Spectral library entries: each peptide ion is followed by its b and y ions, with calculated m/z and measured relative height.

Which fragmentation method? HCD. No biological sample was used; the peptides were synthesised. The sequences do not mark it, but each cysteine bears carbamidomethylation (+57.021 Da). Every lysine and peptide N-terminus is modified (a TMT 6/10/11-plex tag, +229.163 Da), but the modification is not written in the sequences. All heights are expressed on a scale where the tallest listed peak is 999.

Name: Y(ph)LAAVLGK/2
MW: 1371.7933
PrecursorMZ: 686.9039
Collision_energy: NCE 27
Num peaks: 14
376.276 400 y_1
433.297 999 y_2
473.200 440 b_1
546.381 979 y_3
586.284 340 b_2
645.450 430 y_4
657.321 450 b_3
716.487 440 y_5
728.358 480 b_4
787.524 310 y_6
827.427 679 b_5
900.608 280 y_7
940.511 519 b_6
997.532 170 b_7

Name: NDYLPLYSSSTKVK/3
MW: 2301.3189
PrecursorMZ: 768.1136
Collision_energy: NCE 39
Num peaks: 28
344.213 171 b_1
376.276 475 y_1
416.805 49 y_3++
459.240 999 b_2
467.328 73 y_4++
475.344 195 y_2
510.845 97 y_5++
554.361 97 y_6++
597.877 85 y_7++
622.303 634 b_3
679.408 122 y_8++
735.387 646 b_4
735.950 49 y_9++
784.477 390 y_10++
832.440 37 b_5
832.602 49 y_3
841.019 49 y_11++
914.498 61 b_12++
922.550 37 y_12++
933.650 37 y_4
945.524 122 b_6
964.032 24 b_13++
1020.682 49 y_5
1107.714 49 y_6
1108.588 24 b_7
1194.746 73 y_7
1357.809 37 y_8
1567.946 37 y_10

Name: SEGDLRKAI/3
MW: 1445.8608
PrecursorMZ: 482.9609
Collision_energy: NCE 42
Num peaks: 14
132.102 30 y_1
203.139 30 y_2
317.202 80 b_1
358.753 729 y_4++
415.295 999 y_5++
444.243 30 b_6++
446.245 110 b_2
501.319 30 y_7++
503.266 100 b_3
560.397 150 y_3
565.840 20 y_8++
618.293 779 b_4
731.377 30 b_5
887.478 10 b_6

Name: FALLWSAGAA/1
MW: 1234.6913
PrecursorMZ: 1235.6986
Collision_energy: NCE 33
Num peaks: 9
377.239 220 b_1
448.276 500 b_2
561.360 989 b_3
674.444 999 b_4
860.523 290 b_5
947.555 250 b_6
1018.592 80 b_7
1075.614 150 b_8
1146.651 70 b_9

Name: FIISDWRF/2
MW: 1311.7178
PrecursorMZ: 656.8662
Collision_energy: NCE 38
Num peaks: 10
166.086 40 y_1
322.187 50 y_2
377.239 340 b_1
490.323 280 b_2
508.267 999 y_3
603.407 150 b_3
690.439 50 b_4
805.466 579 b_5
823.410 30 y_6
936.494 30 y_7

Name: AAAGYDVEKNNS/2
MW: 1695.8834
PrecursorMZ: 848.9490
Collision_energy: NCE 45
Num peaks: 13
301.207 999 b_1
372.244 759 b_2
443.282 400 b_3
500.303 340 b_4
663.366 110 b_5
682.385 10 b_9++
691.394 130 y_4
778.393 719 b_6
820.436 50 y_5
877.462 90 b_7
919.505 50 y_6
1006.504 80 b_8
1034.532 20 y_7

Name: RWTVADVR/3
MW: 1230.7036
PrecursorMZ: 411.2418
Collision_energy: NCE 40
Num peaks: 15
175.119 460 y_1
193.639 70 b_1++
274.187 999 y_2
337.203 60 b_3++
386.271 30 b_1
386.737 50 b_4++
389.214 30 y_3
422.256 50 b_5++
460.251 70 y_4
479.769 160 b_6++
559.320 40 y_5
660.367 20 y_6
673.398 20 b_3
772.467 20 b_4
846.447 20 y_7

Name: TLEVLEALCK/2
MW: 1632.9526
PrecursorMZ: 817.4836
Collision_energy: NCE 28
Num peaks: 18
331.218 490 b_1
376.276 519 y_1
444.302 380 b_2
536.306 779 y_2
573.345 949 b_3
649.390 420 y_3
672.413 869 b_4
720.428 999 y_4
785.497 779 b_5
849.470 759 y_5
914.540 859 b_6
962.554 909 y_6
985.577 559 b_7
1061.623 689 y_7
1098.661 509 b_8
1190.665 430 y_8
1258.691 270 b_9
1303.749 340 y_9